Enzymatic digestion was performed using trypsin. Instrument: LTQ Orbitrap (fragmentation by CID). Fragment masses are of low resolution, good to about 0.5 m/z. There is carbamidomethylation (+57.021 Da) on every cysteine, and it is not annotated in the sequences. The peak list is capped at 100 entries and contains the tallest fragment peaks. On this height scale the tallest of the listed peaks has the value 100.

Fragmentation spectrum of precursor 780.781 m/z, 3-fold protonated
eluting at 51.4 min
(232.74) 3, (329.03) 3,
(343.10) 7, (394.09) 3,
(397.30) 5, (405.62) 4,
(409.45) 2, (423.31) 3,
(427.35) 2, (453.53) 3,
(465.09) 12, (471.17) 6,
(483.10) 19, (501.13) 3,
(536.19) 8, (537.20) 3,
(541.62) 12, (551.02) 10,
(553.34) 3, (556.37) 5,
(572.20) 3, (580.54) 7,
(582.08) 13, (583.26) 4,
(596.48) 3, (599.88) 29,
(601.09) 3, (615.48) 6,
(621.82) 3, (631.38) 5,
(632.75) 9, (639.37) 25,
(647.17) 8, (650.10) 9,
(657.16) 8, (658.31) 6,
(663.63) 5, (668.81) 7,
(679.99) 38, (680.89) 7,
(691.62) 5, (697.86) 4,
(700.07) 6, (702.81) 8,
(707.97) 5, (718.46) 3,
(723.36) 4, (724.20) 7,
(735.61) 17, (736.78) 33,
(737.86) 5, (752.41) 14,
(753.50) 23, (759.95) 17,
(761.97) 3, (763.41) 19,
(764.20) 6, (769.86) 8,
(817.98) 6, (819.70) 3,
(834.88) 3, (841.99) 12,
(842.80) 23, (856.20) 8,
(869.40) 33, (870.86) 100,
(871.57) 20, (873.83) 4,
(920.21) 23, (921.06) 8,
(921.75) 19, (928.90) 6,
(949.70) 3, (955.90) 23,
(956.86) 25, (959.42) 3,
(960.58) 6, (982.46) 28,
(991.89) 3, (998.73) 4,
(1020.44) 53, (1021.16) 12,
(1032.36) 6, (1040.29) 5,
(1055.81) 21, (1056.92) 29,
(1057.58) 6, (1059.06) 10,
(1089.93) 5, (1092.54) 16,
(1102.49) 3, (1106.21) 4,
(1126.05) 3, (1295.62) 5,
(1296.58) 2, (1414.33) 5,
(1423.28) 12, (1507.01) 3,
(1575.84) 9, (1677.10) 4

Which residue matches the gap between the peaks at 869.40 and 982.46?
gap=113.06; residue=leucine or isoleucine (L/I); residue mass=113.08

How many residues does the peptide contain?
24 residues in total.

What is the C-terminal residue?
Arginine (R)

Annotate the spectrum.
650.10: y6, 763.41: y7 +L, 631.38: y12++, 679.99: y13++ +P, 736.78: y14++ +L, 842.80: y16++ +LV, 870.86: y17++ +G, 955.90: y19++ +AV, 1020.44: y20++ +E, 1055.81: y21++ +A, 501.13: b6, 657.16: b8 +VG, 869.40: b10 +LV, 982.46: b11 +L, 998.73: b21++, 483.10: b6-H2O, 582.08: b7-H2O, 639.37: b8-H2O, 752.41: b9-H2O, 583.26: b7-H2O iso1

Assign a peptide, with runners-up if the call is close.
TGAAEAVGLVLPELAGKLTGM[Oxidation]AVR [very strong, 99%]

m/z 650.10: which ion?
Ion: y6. m/z: 650.10. Corresponds to the last 6 residues (TGMAVR), charge 1+.

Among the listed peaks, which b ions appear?
b6, b8, b10, b11 and b21.

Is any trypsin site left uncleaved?
n = 1; after K17.